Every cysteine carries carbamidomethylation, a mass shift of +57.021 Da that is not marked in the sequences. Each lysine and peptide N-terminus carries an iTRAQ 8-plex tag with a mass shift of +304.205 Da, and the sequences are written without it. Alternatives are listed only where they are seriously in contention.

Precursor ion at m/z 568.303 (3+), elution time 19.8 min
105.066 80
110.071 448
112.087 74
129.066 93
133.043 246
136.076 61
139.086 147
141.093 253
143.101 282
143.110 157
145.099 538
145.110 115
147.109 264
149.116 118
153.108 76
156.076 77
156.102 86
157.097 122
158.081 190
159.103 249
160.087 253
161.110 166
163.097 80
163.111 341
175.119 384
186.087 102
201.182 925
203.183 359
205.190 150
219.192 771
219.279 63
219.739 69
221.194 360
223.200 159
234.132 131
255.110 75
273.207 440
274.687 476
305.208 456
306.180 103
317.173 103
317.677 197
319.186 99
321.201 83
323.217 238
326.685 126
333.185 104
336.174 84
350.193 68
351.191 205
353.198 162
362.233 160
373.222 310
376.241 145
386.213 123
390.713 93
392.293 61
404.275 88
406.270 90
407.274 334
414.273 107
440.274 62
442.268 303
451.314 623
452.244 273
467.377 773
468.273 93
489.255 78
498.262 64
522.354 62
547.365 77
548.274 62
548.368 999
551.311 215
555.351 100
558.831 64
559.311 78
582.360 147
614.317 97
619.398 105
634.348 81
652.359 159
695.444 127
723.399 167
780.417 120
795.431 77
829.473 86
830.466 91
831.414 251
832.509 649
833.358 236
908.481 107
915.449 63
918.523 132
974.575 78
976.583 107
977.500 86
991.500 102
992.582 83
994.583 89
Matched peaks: [(133.043, "imm. C(cam)"), (274.687, "y2++"), (305.208, "intact tag"), (451.314, "y1"), (452.244, "b1"), (548.368, "y2"), (551.311, "b2"), (634.348, "b3-H2O"), (652.359, "b3"), (723.399, "b4"), (780.417, "b5"), (795.431, "y4"), (908.481, "b6"), (977.500, "b7-H2O")]
Shortlist:
#1 M[Oxidation]VTAGQSCPK [high]
Formula: C57[13C]14H123N19[15N]2O22S2 | Calculated mass: 1701.9003 Da | Share of listed intensity explained: 21% | Backbone bonds with an ion: 8 of 9 | Measured neutral mass: 1701.887 Da | Order taken from the database: S7-C8

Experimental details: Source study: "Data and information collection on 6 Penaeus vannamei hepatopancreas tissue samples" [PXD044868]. Sample source (organism): Penaeus vannamei. The sample: material: hepatopancreas; treatment: white spot syndrome virus infection; time: 12 h post infection. Protease used: trypsin. The mass spectrometer was Q Exactive HF.